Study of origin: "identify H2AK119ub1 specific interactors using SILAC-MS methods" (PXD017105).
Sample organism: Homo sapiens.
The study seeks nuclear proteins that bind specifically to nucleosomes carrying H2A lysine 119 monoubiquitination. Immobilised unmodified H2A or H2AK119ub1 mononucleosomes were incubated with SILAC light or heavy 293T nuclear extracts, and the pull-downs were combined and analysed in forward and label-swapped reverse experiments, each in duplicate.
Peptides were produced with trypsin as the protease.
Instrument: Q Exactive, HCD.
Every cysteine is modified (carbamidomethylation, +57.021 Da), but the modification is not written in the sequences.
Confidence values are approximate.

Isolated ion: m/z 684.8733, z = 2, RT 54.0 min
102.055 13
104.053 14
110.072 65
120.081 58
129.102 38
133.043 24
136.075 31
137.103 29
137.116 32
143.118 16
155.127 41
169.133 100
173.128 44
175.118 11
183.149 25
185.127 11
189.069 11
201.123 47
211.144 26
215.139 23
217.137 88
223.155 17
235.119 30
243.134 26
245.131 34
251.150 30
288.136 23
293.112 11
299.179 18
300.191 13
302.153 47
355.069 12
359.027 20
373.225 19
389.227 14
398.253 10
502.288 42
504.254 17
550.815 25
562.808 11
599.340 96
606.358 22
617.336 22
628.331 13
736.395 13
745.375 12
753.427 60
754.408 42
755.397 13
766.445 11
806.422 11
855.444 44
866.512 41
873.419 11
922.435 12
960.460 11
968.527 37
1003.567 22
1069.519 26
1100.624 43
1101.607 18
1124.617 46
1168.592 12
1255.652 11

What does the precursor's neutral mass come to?
Computed: 1367.732 Da. Method: (m/z − 1.00728) × 2.

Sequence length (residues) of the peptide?
Residue count: 12.

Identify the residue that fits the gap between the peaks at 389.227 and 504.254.
A residue mass of 115.027, that of aspartate (D), matches the observed gap of 115.027.

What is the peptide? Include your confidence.
IMGVLTHLDSFK[+8.0142] [very strong]

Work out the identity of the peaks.
y1 (155.127), y3 (389.227), y4 (504.254), y5 (617.336), y7 (855.444), y8 (968.527), y10 (1124.617), y10++ (562.808), y11 (1255.652), y11++ (628.331), b2 (245.131), b3 (302.153), y1-H2O (137.116), a2 (217.137), MGV internal (288.136), imm. M (104.053), imm. H (110.072), imm. F (120.081)

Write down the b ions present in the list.
b2 and b3.

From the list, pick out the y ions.
y1, y3, y4, y5, y7, y8, y10 and y11.

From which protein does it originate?
Ribosome biogenesis protein BMS1 homolog (BMS1, Q14692), residues 179 to 190.